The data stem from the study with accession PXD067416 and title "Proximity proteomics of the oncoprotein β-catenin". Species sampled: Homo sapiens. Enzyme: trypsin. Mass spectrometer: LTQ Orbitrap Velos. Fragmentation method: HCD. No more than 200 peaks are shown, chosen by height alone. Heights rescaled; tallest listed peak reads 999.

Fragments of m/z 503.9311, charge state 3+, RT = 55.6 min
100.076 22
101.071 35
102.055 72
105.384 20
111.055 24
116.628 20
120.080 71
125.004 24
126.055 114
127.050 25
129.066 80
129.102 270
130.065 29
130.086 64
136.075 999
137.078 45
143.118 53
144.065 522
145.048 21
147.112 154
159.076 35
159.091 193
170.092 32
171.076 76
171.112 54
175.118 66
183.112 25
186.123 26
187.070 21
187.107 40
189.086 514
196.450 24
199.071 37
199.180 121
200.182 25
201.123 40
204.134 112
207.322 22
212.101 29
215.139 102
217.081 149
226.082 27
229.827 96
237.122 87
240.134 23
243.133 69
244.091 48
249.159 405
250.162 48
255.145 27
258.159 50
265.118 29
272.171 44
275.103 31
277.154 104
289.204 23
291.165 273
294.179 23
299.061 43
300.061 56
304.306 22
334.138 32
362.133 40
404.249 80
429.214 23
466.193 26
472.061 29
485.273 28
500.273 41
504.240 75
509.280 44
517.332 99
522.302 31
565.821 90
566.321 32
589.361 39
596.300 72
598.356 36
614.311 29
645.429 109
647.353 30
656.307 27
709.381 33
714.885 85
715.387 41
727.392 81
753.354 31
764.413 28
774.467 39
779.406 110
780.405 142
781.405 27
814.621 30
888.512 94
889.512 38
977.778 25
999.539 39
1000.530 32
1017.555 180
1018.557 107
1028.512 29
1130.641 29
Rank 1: DTYIENEKLISGK [99%]
PTMs: none | Elemental formula: C66H108N16O24 | Bond coverage: 11 of 12
Marked peaks:
102.055	imm(E)
129.102	y1-H2O
130.086	y1-NH3
136.075	imm(Y)
137.078	imm(Y) isotope
147.112	y1
183.112	internal IS-H2O
186.123	y2-H2O
187.107	y2-NH3
189.086	a2
199.071	b2-H2O
201.123	internal IS
204.134	y2
215.139	internal IE-CO
217.081	b2
226.082	internal EN-H2O
237.122	internal TY-CO
243.133	internal IE
244.091	internal EN
249.159	internal YI-CO
250.162	internal YI-CO isotope
265.118	internal TY
277.154	internal YI
291.165	y3
362.133	b3-H2O
404.249	y4
485.273	internal NEKL
500.273	y9-H2O 2+
509.280	y9 2+
517.332	y5
565.821	y10 2+
566.321	y10 2+ isotope
645.429	y6
647.353	y11 2+
774.467	y7
888.512	y8
889.512	y8 isotope
999.539	y9-H2O
1000.530	y9-NH3
1017.555	y9
1018.557	y9 isotope
1130.641	y10